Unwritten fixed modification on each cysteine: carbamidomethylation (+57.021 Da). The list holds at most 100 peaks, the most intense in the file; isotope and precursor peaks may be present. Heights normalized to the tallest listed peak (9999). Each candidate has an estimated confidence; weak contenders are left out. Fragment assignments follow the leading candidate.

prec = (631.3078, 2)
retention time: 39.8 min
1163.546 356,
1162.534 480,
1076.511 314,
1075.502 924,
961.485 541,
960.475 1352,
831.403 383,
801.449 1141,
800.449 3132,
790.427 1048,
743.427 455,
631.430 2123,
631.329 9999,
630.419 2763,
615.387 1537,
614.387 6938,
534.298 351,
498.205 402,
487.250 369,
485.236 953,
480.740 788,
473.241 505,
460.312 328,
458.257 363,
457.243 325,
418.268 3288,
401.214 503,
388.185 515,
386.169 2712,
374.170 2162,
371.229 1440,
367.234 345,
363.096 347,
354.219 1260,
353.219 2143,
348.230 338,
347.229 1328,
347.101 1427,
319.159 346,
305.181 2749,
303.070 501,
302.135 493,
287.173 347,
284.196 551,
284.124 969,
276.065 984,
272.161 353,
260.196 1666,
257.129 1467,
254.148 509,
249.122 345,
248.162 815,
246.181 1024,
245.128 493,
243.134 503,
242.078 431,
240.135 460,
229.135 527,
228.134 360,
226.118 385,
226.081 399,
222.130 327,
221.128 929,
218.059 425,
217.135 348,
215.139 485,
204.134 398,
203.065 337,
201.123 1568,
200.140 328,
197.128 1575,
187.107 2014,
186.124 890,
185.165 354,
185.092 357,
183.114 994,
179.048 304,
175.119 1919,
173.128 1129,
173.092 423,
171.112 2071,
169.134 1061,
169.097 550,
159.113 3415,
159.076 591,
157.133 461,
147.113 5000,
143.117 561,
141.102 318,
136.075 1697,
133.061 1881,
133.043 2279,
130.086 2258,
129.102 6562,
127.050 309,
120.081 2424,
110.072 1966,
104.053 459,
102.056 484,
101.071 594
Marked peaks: 147.113 is y1 +K | 248.162 is y2 +T | 305.181 is y3 +G | 418.268 is y4 +L | 614.387 is y6 +PV | 743.427 is y7 +E | 800.449 is y8 +G | 960.475 is y9 +C | 480.740 is y9++ | 1075.502 is y10 +D | 1162.534 is y11 +S | 187.107 is b2 +VS | 302.135 is b3 +D | 129.102 is y1-H2O | 130.086 is y1-NH3 | 287.173 is y3-H2O | 169.097 is b2-H2O | 284.124 is b3-H2O | 159.113 is a2 | 254.148 is int LGT-H2O | 272.161 is int LGT | 347.101 is int CGE | 363.096 is int SDC | 367.234 is int PVLG | 371.229 is int VLGT | 102.056 is imm(E) | 133.043 is imm(C(cam)) | 615.387 is y6 isotope | 801.449 is y8 isotope | 961.485 is y9 isotope | 1076.511 is y10 isotope | 1163.546 is y11 isotope
Call: VSDCGEPVLGTK, 99%
Molecular formula: C52H88N14O20S | Cleavages seen: 10 of 11 | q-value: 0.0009 | Cleavage: one end was not made by the enzyme | Stretches of unproven order: P7-V8

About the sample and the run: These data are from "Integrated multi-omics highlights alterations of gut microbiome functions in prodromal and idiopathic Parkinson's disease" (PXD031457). Conditions of this sample: organism: human gut metagenome; material: feces. Protease for the digest: trypsin. The mass spectrometer used for acquisition was Q Exactive HF.